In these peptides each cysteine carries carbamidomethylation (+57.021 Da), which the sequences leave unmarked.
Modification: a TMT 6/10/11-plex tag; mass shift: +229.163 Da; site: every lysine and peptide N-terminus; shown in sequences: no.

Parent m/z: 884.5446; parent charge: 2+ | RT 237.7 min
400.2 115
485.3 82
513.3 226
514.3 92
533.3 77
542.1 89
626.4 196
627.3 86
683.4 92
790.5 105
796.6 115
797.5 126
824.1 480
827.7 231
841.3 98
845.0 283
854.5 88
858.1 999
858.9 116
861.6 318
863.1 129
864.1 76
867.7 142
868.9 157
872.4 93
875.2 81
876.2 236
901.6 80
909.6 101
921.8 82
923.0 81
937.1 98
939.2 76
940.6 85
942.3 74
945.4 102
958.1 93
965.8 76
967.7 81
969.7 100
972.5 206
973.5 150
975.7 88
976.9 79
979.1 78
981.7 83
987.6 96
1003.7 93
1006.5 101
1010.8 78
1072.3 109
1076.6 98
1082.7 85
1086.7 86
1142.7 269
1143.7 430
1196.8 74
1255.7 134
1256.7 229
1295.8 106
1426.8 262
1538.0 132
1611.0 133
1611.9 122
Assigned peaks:
mz,ion
1142.7,y11
513.3,b3
972.5,y9
626.4,b4
973.5,y9 iso1
867.7,b7
1255.7,y12
400.2,b2
796.6,b6
514.3,b3 iso1
683.4,b5
627.3,b4 iso1
1082.7,b9
981.7,b8
485.3,a3
901.6,y8
First choice: LGLLGLANTLVIEGR
Confidence: 99%
Monoisotopic mass: 1767.0821 Da
Mass error: -4.2 ppm
Backbone bonds with an ion: 8 of 14
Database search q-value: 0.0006
Protein match: Peroxisomal multifunctional enzyme type 2 (Hsd17b4, P97852)
Protein positions: 169-183
Organism: Rattus norvegicus
Observed mass: 1767.075 Da
Residues whose order the peaks leave open: L1-G2, L10-R15

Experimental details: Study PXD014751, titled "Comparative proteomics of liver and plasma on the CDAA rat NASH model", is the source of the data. This sample is of Rattus norvegicus origin. Recorded for this sample: strain: Han Wistar (RjHan:WI); time: 12 weeks on diet; diet: CDAA and CSAA animals mixed in one TMT plex. The proteins had been digested by trypsin. The mass spectrometer used was Orbitrap Fusion Lumos, with CID as the fragmentation method. Fragment tolerance: 0.5 m/z.